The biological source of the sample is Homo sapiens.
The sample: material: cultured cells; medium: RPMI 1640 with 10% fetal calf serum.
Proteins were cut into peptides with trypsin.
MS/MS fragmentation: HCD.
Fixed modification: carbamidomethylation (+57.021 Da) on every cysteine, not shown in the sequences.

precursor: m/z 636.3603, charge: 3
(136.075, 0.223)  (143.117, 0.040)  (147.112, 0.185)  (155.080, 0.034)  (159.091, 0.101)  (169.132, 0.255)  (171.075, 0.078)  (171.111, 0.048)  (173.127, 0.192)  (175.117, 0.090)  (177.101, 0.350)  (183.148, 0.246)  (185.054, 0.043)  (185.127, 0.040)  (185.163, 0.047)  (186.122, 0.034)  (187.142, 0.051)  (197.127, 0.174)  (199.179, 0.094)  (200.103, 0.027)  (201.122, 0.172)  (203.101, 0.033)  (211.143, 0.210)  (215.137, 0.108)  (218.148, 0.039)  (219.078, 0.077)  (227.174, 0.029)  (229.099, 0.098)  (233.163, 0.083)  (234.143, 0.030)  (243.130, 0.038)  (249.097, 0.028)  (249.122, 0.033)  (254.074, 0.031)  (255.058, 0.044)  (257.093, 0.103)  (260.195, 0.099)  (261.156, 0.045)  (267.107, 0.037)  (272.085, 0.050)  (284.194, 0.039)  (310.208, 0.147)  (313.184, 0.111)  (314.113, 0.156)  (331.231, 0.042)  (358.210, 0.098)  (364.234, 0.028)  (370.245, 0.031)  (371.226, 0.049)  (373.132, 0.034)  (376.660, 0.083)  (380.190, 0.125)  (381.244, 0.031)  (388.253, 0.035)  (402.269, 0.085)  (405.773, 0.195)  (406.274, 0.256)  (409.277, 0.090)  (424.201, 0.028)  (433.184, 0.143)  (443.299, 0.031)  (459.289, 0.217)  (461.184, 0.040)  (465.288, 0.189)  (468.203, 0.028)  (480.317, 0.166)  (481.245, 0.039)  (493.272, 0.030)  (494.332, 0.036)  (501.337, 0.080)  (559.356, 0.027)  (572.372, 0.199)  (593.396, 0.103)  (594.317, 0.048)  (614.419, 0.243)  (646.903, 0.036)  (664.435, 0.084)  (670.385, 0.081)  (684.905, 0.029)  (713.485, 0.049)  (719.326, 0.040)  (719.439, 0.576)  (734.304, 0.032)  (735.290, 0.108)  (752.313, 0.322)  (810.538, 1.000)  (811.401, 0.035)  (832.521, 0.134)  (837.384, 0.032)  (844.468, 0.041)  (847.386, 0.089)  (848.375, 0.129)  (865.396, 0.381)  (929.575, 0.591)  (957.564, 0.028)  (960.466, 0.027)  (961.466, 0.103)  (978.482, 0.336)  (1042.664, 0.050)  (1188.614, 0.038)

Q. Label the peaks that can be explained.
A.
| m/z | ion |
|---|---|
| 147.112 | y1 +K |
| 260.195 | y2 +L |
| 388.253 | y3 +Q |
| 459.289 | y4 +A |
| 572.372 | y5 +L |
| 719.439 | y6 +F |
| 832.521 | y7 +L |
| 929.575 | y8 +P |
| 465.288 | y8²⁺ |
| 1042.664 | y9 +L |
| 646.903 | y11²⁺ +HL |
| 272.085 | b2 +(+42.01)-DN |
| 373.132 | b3 +T |
| 752.313 | b6 +IEH |
| 376.660 | b6²⁺ |
| 865.396 | b7 +L |
| 978.482 | b8 +L |
| 1188.614 | b10 +PL |
| 370.245 | y3-H2O |
| 371.226 | y3-NH3 |
| 254.074 | b2-H2O |
| 255.058 | b2-NH3 |
| 468.203 | b4-H2O |
| 734.304 | b6-H2O |
| 735.290 | b6-NH3 |
| 847.386 | b7-H2O |
| 848.375 | b7-NH3 |
| 424.201 | b7-H2O²⁺ |
| 960.466 | b8-H2O |
| 313.184 | internal LAQ |
| 358.210 | internal PLF |
| 364.234 | internal HLL |
| 380.190 | internal IEH |
| 493.272 | internal IEHL |
| 670.385 | internal PLFLAQ |

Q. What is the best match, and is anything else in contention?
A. (+42.01)-DNTIEHLLPLFLAQLK
Reliability: 0.99